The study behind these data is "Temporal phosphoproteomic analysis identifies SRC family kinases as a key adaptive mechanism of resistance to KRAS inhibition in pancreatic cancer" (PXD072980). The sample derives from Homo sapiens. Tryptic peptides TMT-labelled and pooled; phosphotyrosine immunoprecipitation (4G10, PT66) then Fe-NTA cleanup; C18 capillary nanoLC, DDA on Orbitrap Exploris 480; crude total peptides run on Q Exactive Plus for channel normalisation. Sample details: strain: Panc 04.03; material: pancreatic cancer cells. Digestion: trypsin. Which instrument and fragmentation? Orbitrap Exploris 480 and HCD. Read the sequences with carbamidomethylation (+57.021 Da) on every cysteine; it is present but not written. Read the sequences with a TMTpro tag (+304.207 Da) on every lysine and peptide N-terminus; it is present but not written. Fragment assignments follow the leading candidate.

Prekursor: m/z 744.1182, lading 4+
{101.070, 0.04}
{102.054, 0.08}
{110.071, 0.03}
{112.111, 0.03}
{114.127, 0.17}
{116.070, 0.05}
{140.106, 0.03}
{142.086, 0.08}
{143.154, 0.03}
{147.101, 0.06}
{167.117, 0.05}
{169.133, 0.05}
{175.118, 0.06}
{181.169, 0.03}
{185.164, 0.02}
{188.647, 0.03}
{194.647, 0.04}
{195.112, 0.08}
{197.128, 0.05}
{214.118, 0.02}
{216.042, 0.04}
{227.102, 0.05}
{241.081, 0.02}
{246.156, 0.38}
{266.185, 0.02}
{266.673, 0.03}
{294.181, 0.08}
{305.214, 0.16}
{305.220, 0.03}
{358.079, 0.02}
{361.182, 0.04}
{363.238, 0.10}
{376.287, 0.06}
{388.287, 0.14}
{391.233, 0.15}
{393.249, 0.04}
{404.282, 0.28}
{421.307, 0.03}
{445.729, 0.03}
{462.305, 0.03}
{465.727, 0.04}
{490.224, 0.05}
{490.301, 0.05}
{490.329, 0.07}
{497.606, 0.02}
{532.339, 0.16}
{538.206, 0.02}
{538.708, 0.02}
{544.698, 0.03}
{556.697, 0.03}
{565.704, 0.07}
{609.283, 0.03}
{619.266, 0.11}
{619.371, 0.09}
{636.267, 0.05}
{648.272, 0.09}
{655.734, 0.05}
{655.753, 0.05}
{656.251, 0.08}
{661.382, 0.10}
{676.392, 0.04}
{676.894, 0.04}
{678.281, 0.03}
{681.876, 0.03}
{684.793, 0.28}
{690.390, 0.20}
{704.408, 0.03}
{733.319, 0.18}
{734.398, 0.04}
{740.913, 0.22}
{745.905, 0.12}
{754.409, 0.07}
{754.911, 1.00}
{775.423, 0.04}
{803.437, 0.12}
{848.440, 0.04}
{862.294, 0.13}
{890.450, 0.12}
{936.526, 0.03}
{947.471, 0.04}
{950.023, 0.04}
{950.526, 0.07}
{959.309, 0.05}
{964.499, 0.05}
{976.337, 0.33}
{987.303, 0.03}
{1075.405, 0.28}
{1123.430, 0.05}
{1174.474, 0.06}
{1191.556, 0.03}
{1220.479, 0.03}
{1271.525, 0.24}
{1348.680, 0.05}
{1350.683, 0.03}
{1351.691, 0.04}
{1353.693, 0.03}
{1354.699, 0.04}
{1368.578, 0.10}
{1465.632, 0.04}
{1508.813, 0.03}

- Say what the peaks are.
  175.12 y1
246.16 y2
361.18 y3
490.22 y4
619.27 y5
862.29 y6
976.34 y7
1075.41 y8
538.21 y8(2+)
1174.47 y9
1271.53 y10
636.27 y10(2+)
1368.58 y11
684.79 y11(2+)
1465.63 y12
733.32 y12(2+)
404.28 b1
532.34 b2
661.38 b3
775.42 b4
890.45 b5
947.47 b6
690.39 b7(2+)
1508.81 b8
754.91 b8(2+)
803.44 b9(2+)
950.02 b12(2+)
959.31 y7-17
681.88 b7-17(2+)
745.91 b8-18(2+)
376.29 a1
167.12 int. PP-28
169.13 int. PV-28
195.11 int. PP
197.13 int. PV
214.12 int. VN
227.10 int. EP
294.18 int. PPV
358.08 int. NY(ph)
391.23 int. PPPV
393.25 int. PPVV
490.30 int. PPPVV
490.33 int. GK
619.37 int. GKE
734.40 int. DGKE
101.07 Imm-Q
102.05 Imm-E
216.04 Imm-Y(ph)
305.21 intact tag
538.71 y8(2+)+i
950.53 b12(2+)+i

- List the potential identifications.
  VQENDGKEPPPVVNY(ph)EEDAR, almost certain, 99%